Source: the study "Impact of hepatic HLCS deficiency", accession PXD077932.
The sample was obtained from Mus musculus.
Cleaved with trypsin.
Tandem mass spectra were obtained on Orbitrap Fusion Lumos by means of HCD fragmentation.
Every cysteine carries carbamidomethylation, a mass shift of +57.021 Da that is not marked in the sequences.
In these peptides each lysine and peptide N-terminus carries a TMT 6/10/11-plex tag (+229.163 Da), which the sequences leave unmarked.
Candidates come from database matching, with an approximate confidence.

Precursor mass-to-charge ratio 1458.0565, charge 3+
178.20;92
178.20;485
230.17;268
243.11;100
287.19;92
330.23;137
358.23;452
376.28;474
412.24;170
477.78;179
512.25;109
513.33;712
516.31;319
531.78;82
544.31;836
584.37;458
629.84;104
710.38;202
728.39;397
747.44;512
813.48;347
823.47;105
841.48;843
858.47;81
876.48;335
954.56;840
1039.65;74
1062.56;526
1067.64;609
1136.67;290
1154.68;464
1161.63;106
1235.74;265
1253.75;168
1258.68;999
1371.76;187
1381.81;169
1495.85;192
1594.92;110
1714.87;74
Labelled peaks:
mz,ion
376.28,y1
513.33,y2
584.37,y3
747.44,y4
876.48,y5
1062.56,y6
531.78,y6++
1161.63,y7
1258.68,y8
629.84,y8++
1371.76,y9
1714.87,y13
287.19,b1
358.23,b2
544.31,b3
728.39,b5
841.48,b6
954.56,b7
1067.64,b8
1154.68,b9
1253.75,b10
1381.81,b11
1495.85,b12
1594.92,b13
858.47,y5-H2O
710.38,b5-H2O
823.47,b6-H2O
1136.67,b9-H2O
1235.74,b10-H2O
330.23,a2
516.31,a3
813.48,a6
1039.65,a8
243.11,int. QN
512.25,int. PVWE
230.17,intact tag
Top hit: GAWPSILLSVQNVIDCGNAGSCEGGNDLPVWEYAHK
Estimated probability: 99%
Competing matches: -
PTMs: only the fixed ones | Chemical formula: C187[13C]8H297N49[15N]2O59S2 | Share of listed intensity explained: 93% | Cleavages seen: 22 of 35 | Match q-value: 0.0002 | Order taken from the database: P4-S5, I14-E23, G24-D27